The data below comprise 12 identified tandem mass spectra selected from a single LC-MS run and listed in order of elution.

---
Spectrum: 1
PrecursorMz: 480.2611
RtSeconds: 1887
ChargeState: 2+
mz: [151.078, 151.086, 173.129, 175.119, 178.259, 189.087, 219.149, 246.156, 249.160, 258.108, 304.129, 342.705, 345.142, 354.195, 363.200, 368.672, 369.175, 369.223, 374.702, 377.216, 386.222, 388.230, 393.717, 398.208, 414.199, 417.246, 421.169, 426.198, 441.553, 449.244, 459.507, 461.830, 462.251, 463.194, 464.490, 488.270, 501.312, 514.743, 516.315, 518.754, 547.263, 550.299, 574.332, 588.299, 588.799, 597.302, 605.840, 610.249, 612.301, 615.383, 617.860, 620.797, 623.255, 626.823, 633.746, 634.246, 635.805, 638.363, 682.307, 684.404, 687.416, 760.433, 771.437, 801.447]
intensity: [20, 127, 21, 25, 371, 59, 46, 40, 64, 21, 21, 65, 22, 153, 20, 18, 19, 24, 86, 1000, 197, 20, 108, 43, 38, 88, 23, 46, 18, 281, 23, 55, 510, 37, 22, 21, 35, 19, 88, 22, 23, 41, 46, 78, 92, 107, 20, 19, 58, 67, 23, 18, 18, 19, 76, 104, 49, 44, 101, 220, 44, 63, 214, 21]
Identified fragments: 175.119 -> y1, 417.246 -> y3, 516.315 -> y4, 615.383 -> y5, 801.447 -> y7, 345.142 -> b4, 426.198 -> b5-H2O
Putative IDs:
  GTGEVVLER | 85%
  anything else | 15%
Modifications: none
Calculated mass: 958.5084 Da
Precursor mass error: -0.7 ppm
Intensity explained: 7%
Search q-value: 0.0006
Observed mass: 958.508 Da

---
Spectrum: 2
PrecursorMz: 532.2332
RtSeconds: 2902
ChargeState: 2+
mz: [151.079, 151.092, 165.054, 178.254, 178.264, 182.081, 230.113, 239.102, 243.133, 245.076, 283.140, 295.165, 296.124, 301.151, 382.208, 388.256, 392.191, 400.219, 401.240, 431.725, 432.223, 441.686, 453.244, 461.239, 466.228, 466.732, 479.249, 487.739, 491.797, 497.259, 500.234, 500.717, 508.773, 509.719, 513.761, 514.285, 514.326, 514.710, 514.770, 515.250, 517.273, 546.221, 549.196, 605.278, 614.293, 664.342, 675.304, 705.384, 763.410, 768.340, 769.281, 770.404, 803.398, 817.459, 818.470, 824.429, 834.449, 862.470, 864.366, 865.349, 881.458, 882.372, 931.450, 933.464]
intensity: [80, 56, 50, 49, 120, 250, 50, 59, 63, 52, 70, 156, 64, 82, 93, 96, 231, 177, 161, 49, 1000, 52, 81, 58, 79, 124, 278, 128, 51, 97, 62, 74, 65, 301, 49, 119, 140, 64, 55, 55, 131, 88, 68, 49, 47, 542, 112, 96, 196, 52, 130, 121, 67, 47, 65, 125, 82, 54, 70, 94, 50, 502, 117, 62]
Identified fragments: 182.081 -> y1, 296.124 -> y2, 546.221 -> y4, 605.278 -> b6, 768.340 -> b7, 500.234 -> b5-H2O, 864.366 -> b8-H2O
Putative IDs:
  TTLSDSYNY | 99%
Modifications: none
Calculated mass: 1062.4506 Da
Precursor mass error: +1.2 ppm
Intensity explained: 8%
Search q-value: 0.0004
Observed mass: 1062.452 Da

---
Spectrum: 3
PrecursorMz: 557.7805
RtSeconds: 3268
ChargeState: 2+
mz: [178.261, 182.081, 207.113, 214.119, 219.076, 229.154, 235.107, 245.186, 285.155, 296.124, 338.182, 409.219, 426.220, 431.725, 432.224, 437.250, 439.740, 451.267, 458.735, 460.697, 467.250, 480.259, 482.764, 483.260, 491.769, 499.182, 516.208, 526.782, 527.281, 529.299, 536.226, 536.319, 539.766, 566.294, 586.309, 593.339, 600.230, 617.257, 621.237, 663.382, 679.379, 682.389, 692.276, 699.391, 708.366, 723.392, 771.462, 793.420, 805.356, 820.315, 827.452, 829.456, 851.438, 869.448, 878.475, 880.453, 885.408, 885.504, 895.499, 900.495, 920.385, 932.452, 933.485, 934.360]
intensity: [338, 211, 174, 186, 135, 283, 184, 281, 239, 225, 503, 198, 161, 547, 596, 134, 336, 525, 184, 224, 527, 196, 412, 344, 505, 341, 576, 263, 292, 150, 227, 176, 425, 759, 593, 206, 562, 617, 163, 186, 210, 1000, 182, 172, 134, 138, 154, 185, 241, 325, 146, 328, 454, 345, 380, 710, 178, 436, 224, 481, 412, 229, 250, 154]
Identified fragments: 182.081 -> y1, 338.182 -> y2, 451.267 -> y3, 566.294 -> y4, 679.379 -> y5, 793.420 -> y6, 880.453 -> y7, 235.107 -> b2, 933.485 -> b8, 431.725 -> y7-H2O^2+, 458.735 -> b8-NH3^2+, 207.113 -> a2, 432.224 -> y7-H2O^2+ isotope
Putative IDs:
  FSSNLDLRY | 99%
Modifications: none
Calculated mass: 1113.5455 Da
Precursor mass error: +0.9 ppm
Intensity explained: 24%
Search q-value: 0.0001
Observed mass: 1113.546 Da

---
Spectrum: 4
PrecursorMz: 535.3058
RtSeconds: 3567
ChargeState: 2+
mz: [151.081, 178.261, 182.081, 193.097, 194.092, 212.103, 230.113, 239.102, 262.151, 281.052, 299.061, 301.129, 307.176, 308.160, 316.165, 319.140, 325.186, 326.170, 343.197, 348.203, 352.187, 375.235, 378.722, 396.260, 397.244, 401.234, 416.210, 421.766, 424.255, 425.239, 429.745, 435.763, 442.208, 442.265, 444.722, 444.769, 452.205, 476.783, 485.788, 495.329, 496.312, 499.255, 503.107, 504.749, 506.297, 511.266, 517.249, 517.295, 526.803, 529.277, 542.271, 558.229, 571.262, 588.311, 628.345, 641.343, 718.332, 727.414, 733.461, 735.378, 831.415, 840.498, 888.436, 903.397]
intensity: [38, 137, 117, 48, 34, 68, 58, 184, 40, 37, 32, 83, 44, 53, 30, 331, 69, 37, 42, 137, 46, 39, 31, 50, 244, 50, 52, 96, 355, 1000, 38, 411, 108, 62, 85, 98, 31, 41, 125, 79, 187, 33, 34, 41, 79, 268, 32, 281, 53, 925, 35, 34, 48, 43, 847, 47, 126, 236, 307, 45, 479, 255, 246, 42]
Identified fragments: 182.081 -> y1, 319.140 -> y2, 529.277 -> y4, 628.345 -> y5, 727.414 -> y6, 840.498 -> y7, 230.113 -> b2, 343.197 -> b3, 442.265 -> b4, 444.769 -> b8^2+, 301.129 -> y2-H2O, 511.266 -> y4-H2O, 212.103 -> b2-H2O, 325.186 -> b3-H2O, 326.170 -> b3-NH3, 424.255 -> b4-H2O, 425.239 -> b4-NH3, 733.461 -> b7-H2O, 435.763 -> b8-H2O^2+, 348.203 -> internal PLH
Putative IDs:
  QTLVVPLHY | 99%
Modifications: none
Calculated mass: 1068.5968 Da
Precursor mass error: +0.2 ppm
Intensity explained: 61%
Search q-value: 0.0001
Observed mass: 1068.597 Da

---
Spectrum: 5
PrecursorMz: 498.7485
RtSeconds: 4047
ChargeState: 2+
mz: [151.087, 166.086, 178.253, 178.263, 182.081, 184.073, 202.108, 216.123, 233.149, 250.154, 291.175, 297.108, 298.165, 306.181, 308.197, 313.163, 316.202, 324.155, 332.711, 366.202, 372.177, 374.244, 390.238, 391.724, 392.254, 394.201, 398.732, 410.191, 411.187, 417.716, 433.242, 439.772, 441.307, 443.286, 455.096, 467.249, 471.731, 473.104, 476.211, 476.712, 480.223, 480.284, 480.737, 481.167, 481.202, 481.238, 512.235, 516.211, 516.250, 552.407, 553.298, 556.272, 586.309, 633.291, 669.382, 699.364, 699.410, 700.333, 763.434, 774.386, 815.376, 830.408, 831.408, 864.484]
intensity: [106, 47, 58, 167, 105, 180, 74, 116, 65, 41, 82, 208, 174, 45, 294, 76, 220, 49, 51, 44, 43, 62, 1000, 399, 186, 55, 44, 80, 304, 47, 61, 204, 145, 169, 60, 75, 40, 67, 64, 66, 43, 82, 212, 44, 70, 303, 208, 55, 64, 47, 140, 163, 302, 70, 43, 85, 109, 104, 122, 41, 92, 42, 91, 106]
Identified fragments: 166.086 -> y1, 324.155 -> y3, 411.187 -> y4, 512.235 -> y5, 372.177 -> b3, 586.309 -> b5, 774.386 -> b7, 831.408 -> b8, 467.249 -> b4-H2O
Putative IDs:
  EELLTSTGF | 90%
Modifications: none
Calculated mass: 995.4811 Da
Precursor mass error: +1.3 ppm
Intensity explained: 14%
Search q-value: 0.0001
Observed mass: 995.482 Da

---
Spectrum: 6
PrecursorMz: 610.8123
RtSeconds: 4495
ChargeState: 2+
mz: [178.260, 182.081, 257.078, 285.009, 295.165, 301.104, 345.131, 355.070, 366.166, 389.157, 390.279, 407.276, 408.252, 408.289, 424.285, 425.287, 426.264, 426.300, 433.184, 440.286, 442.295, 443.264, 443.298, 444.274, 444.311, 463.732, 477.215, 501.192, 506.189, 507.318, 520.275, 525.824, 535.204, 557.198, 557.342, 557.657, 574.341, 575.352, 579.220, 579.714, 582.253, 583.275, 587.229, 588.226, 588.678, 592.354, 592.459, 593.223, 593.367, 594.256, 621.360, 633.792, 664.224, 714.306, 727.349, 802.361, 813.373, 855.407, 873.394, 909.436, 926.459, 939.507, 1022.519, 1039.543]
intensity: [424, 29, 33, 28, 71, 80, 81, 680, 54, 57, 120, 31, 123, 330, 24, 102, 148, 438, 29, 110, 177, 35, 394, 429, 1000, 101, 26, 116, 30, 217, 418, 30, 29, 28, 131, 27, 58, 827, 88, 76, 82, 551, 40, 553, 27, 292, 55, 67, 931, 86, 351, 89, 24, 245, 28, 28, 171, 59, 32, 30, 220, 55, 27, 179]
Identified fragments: 182.081 -> y1, 295.165 -> y2, 408.252 -> y3, 507.318 -> y4, 621.360 -> y5, 501.192 -> b4, 714.306 -> b6, 813.373 -> b7, 926.459 -> b8, 1039.543 -> b9, 582.253 -> b5-H2O, 909.436 -> b8-NH3, 1022.519 -> b9-NH3
Putative IDs:
  DEQQVNVLLY | 99%
Modifications: none
Calculated mass: 1219.6085 Da
Precursor mass error: +1.3 ppm
Intensity explained: 16%
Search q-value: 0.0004
Observed mass: 1219.610 Da

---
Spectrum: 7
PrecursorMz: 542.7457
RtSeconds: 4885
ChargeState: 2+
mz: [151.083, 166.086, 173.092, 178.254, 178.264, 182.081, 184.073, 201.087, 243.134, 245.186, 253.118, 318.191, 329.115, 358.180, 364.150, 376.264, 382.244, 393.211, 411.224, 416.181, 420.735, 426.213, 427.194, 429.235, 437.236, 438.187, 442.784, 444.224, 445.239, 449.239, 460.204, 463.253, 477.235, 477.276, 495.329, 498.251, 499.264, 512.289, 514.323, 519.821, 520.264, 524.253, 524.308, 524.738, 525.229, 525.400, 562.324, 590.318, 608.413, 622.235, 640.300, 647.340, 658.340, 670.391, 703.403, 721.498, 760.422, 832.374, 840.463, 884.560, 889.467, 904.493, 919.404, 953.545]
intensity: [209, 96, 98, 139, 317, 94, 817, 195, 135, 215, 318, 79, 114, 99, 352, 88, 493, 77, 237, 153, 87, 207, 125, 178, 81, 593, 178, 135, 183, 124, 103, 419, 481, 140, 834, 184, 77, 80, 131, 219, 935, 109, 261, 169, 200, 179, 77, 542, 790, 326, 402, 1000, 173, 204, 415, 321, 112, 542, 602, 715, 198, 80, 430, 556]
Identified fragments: 166.086 -> y1, 253.118 -> y2, 463.253 -> y4, 622.235 -> b5, 832.374 -> b7, 919.404 -> b8
Putative IDs:
  EEFTDPLSF | 90%
Modifications: none
Calculated mass: 1083.4761 Da
Precursor mass error: +0.7 ppm
Intensity explained: 12%
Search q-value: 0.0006
Observed mass: 1083.477 Da
Likely also present: AEYLILHLI (2+), giving 201.087 -> b2, 245.186 -> y2, 364.150 -> b3, 382.244 -> y3, 477.235 -> b4, 495.329 -> y4, 590.318 -> b5, 608.413 -> y5, 703.403 -> b6, 721.498 -> y6, 840.463 -> b7, 884.560 -> y7, 953.545 -> b8

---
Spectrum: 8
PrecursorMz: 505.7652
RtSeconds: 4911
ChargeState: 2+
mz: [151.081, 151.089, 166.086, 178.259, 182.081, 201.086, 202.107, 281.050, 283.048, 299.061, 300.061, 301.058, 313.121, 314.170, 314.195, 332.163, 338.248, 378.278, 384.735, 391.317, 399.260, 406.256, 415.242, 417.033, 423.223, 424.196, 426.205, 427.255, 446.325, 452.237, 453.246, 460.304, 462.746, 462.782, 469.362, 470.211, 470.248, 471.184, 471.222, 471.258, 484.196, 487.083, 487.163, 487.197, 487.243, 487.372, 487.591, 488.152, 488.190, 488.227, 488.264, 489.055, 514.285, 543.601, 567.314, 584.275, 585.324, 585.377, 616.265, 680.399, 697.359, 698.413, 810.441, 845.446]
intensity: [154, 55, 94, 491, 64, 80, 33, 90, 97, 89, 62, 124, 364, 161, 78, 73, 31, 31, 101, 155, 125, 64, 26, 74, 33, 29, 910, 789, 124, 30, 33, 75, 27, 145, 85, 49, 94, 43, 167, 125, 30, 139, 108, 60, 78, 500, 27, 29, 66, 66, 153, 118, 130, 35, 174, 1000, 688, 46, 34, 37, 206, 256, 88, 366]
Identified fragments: 166.086 -> y1, 313.121 -> y2, 426.205 -> y3, 584.275 -> y5, 697.359 -> y6, 810.441 -> y7, 201.086 -> b2, 314.170 -> b3, 427.255 -> b4, 514.285 -> b5, 585.324 -> b6, 698.413 -> b7, 845.446 -> b8, 567.314 -> b6-H2O, 680.399 -> b7-H2O, 399.260 -> a4, 332.163 -> internal ALM(+15.99)
Putative IDs:
  AEIISALM(+15.99)F | 99%
Modifications: oxidation on M8
Calculated mass: 1009.5154 Da
Precursor mass error: +0.4 ppm
Intensity explained: 56%
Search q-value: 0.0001
Observed mass: 1009.516 Da

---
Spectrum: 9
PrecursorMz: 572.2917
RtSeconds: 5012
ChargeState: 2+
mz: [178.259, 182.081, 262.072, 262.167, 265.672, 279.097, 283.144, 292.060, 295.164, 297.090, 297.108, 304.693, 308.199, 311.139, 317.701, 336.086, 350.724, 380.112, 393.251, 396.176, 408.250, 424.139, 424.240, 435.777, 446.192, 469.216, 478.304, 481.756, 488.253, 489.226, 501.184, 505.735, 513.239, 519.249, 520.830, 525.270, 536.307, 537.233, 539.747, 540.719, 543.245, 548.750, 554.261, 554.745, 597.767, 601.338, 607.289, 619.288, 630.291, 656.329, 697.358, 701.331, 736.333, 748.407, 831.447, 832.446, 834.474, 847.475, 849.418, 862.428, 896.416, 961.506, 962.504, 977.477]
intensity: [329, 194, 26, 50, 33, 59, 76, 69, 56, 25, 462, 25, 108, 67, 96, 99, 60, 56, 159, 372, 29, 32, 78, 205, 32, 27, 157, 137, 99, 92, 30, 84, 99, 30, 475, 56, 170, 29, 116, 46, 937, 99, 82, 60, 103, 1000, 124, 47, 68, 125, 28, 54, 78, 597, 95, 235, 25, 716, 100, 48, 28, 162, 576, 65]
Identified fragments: 182.081 -> y1, 297.108 -> y2, 396.176 -> y3, 543.245 -> y4, 656.329 -> y5, 488.253 -> b4, 601.338 -> b5, 748.407 -> b6, 847.475 -> b7, 962.504 -> b8, 279.097 -> y2-H2O
Putative IDs:
  VM(+15.99)LQIFVDY | 99%
Modifications: oxidation on M2
Calculated mass: 1142.5682 Da
Precursor mass error: +0.6 ppm
Intensity explained: 52%
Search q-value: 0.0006
Observed mass: 1142.569 Da

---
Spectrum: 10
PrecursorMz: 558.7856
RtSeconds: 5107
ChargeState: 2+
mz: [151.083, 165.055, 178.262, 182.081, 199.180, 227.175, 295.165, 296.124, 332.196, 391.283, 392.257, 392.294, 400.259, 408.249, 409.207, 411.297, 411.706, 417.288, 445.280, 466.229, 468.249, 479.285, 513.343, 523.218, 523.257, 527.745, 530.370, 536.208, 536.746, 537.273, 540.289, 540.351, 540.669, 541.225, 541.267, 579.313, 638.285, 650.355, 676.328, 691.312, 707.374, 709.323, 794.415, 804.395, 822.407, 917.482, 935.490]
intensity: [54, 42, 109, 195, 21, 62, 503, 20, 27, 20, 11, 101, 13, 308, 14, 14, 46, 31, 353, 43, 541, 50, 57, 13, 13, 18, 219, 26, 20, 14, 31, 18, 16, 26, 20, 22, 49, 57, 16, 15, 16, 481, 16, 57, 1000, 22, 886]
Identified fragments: 182.081 -> y1, 295.165 -> y2, 408.249 -> y3, 479.285 -> y4, 638.285 -> b5, 709.323 -> b6, 822.407 -> b7, 935.490 -> b8, 691.312 -> b6-H2O, 804.395 -> b7-H2O, 917.482 -> b8-H2O, 794.415 -> a7, 199.180 -> internal IL-CO, 227.175 -> internal IL, 411.297 -> internal LAIL
Putative IDs:
  M(+15.99)FTELAILY | 99%
Modifications: oxidation on M1
Calculated mass: 1115.5573 Da
Precursor mass error: -0.6 ppm
Intensity explained: 64%
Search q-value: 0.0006
Observed mass: 1115.557 Da

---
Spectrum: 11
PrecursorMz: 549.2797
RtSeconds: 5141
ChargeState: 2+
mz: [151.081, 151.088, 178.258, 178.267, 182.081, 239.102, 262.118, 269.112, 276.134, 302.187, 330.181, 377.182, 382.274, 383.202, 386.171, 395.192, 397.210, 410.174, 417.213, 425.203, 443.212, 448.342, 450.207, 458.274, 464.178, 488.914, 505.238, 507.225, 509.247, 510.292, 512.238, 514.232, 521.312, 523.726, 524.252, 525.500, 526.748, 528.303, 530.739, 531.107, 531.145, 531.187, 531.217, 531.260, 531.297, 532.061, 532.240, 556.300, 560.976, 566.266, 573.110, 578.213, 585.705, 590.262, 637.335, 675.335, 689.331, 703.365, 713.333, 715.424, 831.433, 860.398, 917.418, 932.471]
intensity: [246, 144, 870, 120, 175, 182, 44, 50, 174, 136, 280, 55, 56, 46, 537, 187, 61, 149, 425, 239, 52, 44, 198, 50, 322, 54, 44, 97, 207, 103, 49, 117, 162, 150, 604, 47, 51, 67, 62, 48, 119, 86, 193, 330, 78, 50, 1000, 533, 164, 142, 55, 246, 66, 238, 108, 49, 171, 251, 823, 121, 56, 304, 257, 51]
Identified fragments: 395.192 -> y3, 443.212 -> b4, 556.300 -> b5, 703.365 -> b6, 831.433 -> b7, 932.471 -> b8, 377.182 -> y3-H2O, 524.252 -> y4-H2O, 637.335 -> y5-H2O, 425.203 -> b4-H2O, 528.303 -> a5
Putative IDs:
  EEALIFQTF | 99%
Modifications: none
Calculated mass: 1096.5441 Da
Precursor mass error: +0.7 ppm
Intensity explained: 18%
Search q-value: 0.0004
Observed mass: 1096.545 Da
Likely also present: YVM(+15.99)VGFFGY (2+), giving 182.081 -> y1, 239.102 -> y2, 386.171 -> y3, 410.174 -> b3, 566.266 -> b5, 590.262 -> y5, 689.331 -> y6, 713.333 -> b6, 860.398 -> b7, 917.418 -> b8

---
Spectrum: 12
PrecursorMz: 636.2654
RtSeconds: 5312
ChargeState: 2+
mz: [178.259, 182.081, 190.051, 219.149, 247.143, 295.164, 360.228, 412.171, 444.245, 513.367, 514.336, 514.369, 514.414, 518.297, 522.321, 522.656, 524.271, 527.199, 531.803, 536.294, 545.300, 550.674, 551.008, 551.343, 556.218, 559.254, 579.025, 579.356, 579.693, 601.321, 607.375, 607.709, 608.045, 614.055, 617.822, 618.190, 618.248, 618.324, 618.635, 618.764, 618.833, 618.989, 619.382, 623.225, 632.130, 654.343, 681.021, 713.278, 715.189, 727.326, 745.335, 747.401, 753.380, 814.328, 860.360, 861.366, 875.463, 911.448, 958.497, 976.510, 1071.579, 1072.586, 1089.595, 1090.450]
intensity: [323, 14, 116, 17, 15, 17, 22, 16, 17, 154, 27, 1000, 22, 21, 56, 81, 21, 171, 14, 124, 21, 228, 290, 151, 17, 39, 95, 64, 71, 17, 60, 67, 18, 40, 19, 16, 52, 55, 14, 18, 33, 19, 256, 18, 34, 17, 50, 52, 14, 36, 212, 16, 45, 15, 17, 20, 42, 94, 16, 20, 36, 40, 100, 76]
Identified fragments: 182.081 -> y1, 412.171 -> y3, 527.199 -> y4, 713.278 -> y5, 814.328 -> y6, 559.254 -> b4, 745.335 -> b5, 860.360 -> b6, 1090.450 -> b8, 727.326 -> b5-H2O
Putative IDs:
  YFFTWDTEY | 90%
Modifications: none
Calculated mass: 1270.5183 Da
Precursor mass error: -1.6 ppm
Intensity explained: 13%
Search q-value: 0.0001
Observed mass: 1270.516 Da

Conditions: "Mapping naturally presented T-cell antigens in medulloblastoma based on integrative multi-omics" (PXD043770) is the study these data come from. The sample was taken from Homo sapiens. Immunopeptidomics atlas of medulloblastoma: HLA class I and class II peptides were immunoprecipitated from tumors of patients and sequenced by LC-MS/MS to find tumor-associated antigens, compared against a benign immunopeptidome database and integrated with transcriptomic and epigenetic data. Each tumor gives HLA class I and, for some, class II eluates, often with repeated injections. Recorded for this sample: material: brain tumor tissue; clinical group: medulloblastoma; extract: HLA class I immunoprecipitation (W6/32). Protease digestion: not performed. Note that the data were acquired on Orbitrap Fusion Lumos with CID fragmentation.